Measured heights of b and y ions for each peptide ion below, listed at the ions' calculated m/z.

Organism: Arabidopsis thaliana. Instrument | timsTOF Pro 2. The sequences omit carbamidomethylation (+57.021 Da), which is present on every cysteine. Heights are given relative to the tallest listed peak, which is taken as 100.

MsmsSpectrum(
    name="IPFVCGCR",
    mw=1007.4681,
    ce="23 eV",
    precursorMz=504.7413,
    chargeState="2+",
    mass_to_charge=np.array([358.213, 392.171, 552.202, 651.270, 798.339, 895.391]),
    intensity=np.array([47, 52, 91, 87, 100, 59]),
    ion=["b3", "y3", "y4", "y5", "y6", "y7"]
)

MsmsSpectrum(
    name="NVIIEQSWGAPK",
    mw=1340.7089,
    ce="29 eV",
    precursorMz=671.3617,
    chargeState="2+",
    mass_to_charge=np.array([214.119, 315.203, 327.203, 372.224, 440.287, 558.303, 569.329, 645.336, 773.394, 902.437, 1015.521, 1098.558, 1128.605, 1227.673]),
    intensity=np.array([100, 16, 72, 52, 52, 52, 63, 58, 51, 57, 59, 49, 43, 40]),
    ion=["b2", "y3", "b3", "y4", "b4", "y5", "b5", "y6", "y7", "y8", "y9", "b10", "y10", "y11"]
)

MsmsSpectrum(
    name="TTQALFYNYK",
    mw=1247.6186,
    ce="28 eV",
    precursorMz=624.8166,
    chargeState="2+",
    mass_to_charge=np.array([402.198, 424.219, 515.282, 587.282, 734.351, 847.435, 918.472, 1046.531]),
    intensity=np.array([17, 100, 50, 73, 46, 61, 45, 56]),
    ion=["b4", "y3", "b5", "y4", "y5", "y6", "y7", "y8"]
)

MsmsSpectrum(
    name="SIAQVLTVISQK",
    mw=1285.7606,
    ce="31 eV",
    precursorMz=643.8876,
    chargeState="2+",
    mass_to_charge=np.array([475.287, 574.356, 675.404, 788.488, 887.556, 1086.652]),
    intensity=np.array([100, 64, 7, 26, 35, 69]),
    ion=["y4", "y5", "y6", "y7", "y8", "y10"]
)

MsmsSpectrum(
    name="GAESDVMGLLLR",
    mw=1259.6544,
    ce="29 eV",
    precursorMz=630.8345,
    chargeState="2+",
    mass_to_charge=np.array([460.167, 559.236, 571.393, 702.433, 801.502, 860.382, 916.528, 1003.560, 1132.603]),
    intensity=np.array([86, 58, 61, 100, 62, 70, 80, 79, 39]),
    ion=["b5", "b6", "y5", "y6", "y7", "b9", "y8", "y9", "y10"]
)

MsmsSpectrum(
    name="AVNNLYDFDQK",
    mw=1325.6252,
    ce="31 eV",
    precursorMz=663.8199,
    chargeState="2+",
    mass_to_charge=np.array([275.171, 399.199, 512.283, 537.267, 652.294, 815.357, 928.441, 1042.484, 1156.527]),
    intensity=np.array([100, 83, 94, 38, 78, 77, 57, 15, 45]),
    ion=["y2", "b4", "b5", "y4", "y5", "y6", "y7", "y8", "y9"]
)

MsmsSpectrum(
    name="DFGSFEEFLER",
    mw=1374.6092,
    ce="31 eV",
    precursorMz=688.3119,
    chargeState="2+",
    mass_to_charge=np.array([263.103, 407.156, 417.246, 564.314, 693.357, 812.310, 822.399, 959.378, 969.468, 1056.500, 1113.521]),
    intensity=np.array([98, 100, 79, 61, 81, 15, 58, 25, 31, 67, 31]),
    ion=["b2", "b4", "y3", "y4", "y5", "b7", "y6", "b8", "y7", "y8", "y9"]
)

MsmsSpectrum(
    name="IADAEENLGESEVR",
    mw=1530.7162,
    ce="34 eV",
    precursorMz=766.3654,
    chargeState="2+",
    mass_to_charge=np.array([274.187, 300.155, 371.193, 490.262, 500.235, 619.305, 629.278, 676.326, 789.410, 903.453, 913.426, 1032.496, 1042.469, 1129.501, 1232.575, 1347.602]),
    intensity=np.array([82, 48, 90, 100, 30, 69, 98, 83, 63, 78, 54, 90, 59, 59, 50, 35]),
    ion=["y2", "b3", "b4", "y4", "b5", "y5", "b6", "y6", "y7", "y8", "b9", "y9", "b10", "b11", "y11", "y12"]
)

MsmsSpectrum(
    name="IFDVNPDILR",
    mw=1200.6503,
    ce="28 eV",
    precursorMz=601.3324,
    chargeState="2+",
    mass_to_charge=np.array([376.187, 475.255, 516.314, 613.367, 727.410, 826.478, 941.505]),
    intensity=np.array([60, 92, 62, 79, 56, 34, 100]),
    ion=["b3", "b4", "y4", "y5", "y6", "y7", "y8"]
)

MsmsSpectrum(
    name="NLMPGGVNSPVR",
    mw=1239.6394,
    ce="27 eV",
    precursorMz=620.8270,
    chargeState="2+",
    mass_to_charge=np.array([359.175, 371.240, 456.228, 728.405, 785.426, 882.479, 1013.520]),
    intensity=np.array([42, 89, 100, 75, 11, 48, 93]),
    ion=["b3", "y3", "b4", "y7", "y8", "y9", "y10"]
)

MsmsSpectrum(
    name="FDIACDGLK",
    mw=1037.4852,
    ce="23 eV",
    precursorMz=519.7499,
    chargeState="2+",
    mass_to_charge=np.array([263.103, 376.187, 432.245, 447.224, 592.276, 663.313, 776.397, 891.424]),
    intensity=np.array([70, 47, 31, 38, 79, 69, 100, 37]),
    ion=["b2", "b3", "y4", "b4", "y5", "y6", "y7", "y8"]
)